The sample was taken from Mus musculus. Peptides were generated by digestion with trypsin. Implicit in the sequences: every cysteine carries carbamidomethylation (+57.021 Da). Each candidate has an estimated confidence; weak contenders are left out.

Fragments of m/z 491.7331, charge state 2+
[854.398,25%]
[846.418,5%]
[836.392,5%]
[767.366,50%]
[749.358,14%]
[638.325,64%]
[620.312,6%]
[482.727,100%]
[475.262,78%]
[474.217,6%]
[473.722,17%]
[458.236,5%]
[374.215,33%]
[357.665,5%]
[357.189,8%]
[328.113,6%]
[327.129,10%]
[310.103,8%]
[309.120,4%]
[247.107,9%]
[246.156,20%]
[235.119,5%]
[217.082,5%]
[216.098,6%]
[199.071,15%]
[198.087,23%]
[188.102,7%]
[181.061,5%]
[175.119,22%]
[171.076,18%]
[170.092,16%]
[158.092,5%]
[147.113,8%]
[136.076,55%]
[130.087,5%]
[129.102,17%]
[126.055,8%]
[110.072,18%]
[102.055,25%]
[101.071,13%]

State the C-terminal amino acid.
That is arginine (R).

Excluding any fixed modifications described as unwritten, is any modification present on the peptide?
No, there is none to report.

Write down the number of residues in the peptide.
Length: 8 residues.

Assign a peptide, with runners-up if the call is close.
QSEYTQAR (confident, 99%)

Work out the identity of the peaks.
  101.07 a1
  102.06 imm(E)
  136.08 imm(Y)
  158.09 y1-NH3
  175.12 y1
  188.10 a2
  198.09 b2-H2O
  199.07 b2-NH3
  216.10 b2
  217.08 int. SE
  246.16 y2
  327.13 b3-H2O
  328.11 b3-NH3
  357.19 y3-NH3
  374.22 y3
  458.24 y4-NH3
  475.26 y4
  482.73 p-H2O++
  620.31 y5-H2O
  638.33 y5
  749.36 y6-H2O
  767.37 y6
  836.39 y7-H2O
  854.40 y7

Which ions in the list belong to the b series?
b2.